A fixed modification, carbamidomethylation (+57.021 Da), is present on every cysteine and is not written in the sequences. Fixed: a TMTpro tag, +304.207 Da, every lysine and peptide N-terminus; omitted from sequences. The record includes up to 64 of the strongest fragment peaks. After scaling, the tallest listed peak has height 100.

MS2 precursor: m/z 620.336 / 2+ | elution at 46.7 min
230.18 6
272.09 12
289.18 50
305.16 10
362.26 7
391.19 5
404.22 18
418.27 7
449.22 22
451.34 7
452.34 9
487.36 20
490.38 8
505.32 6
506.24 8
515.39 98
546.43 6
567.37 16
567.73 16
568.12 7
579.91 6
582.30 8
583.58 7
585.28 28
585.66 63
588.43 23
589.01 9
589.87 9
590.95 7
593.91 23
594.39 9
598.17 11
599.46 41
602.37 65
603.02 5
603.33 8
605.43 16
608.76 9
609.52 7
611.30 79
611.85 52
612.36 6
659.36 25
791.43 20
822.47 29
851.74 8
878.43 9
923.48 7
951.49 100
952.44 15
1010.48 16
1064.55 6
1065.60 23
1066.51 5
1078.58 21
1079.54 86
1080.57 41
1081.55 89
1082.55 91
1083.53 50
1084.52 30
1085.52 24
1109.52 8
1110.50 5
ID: GSPLYENR
Estimated probability: 0.99
Molecular formula: C48[13C]7H87N13[15N]2O17; Monoisotopic mass: 1238.6580 Da; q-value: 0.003; Protein: Flavodoxin (KY5_7219, A0A291QL31); Species: Streptomyces formicae; Measured neutral mass: 1238.657 Da; Cleavage: one end was not made by the enzyme; Residues the ladder does not order: none
Interpreted peaks:
230.18 6 ?
272.09 12 y2-NH3
289.18 50 y2
305.16 10 ?
362.26 7 b1
391.19 5 ?
404.22 18 ?
418.27 7 y3
449.22 22 b2
451.34 7 ?
452.34 9 ?
487.36 20 ?
490.38 8 ?
505.32 6 ?
506.24 8 ?
515.39 98 ?
546.43 6 b3
567.37 16 ?
567.73 16 ?
568.12 7 ?
579.91 6 ?
582.30 8 ?
583.58 7 ?
585.28 28 ?
585.66 63 ?
588.43 23 ?
589.01 9 ?
589.87 9 ?
590.95 7 ?
593.91 23 ?
594.39 9 ?
598.17 11 ?
599.46 41 ?
602.37 65 ?
603.02 5 ?
603.33 8 ?
605.43 16 ?
608.76 9 ?
609.52 7 ?
611.30 79 p-H2O^2
611.85 52 ?
612.36 6 ?
659.36 25 b4
791.43 20 y6
822.47 29 b5
851.74 8 ?
878.43 9 y7
923.48 7 a6
951.49 100 b6
952.44 15 b6 M+1
1010.48 16 ?
1064.55 6 ?
1065.60 23 b7
1066.51 5 b7 M+1
1078.58 21 ?
1079.54 86 ?
1080.57 41 ?
1081.55 89 ?
1082.55 91 ?
1083.53 50 ?
1084.52 30 ?
1085.52 24 ?
1109.52 8 ?
1110.50 5 ?

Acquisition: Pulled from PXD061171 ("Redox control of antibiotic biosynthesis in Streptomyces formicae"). Sample organism: Streptomyces formicae. enzyme=trypsin. Instrument: Orbitrap Eclipse (fragmentation by CID). Fragment m/z values are accurate only to about 0.5.